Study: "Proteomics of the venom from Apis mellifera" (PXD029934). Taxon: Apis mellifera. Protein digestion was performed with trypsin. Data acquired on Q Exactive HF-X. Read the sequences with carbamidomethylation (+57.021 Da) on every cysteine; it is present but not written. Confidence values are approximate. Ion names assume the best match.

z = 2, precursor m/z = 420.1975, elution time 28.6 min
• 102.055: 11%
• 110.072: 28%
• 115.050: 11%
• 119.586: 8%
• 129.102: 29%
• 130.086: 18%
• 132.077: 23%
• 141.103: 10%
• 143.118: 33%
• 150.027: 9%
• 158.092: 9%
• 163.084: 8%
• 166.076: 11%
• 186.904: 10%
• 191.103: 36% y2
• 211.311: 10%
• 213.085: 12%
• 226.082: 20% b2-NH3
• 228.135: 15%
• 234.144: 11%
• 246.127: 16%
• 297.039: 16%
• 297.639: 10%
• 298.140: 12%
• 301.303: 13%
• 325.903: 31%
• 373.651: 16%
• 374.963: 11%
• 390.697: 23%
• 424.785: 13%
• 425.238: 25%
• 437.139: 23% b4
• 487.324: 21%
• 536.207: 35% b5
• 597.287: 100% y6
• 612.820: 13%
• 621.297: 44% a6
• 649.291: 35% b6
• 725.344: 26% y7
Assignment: NQGDVLTA with a sodium ion in place of a proton (+21.982 Da); the site is not settled
Reliability: fairly confident, 90%
Precursor neutral mass: 838.380 Da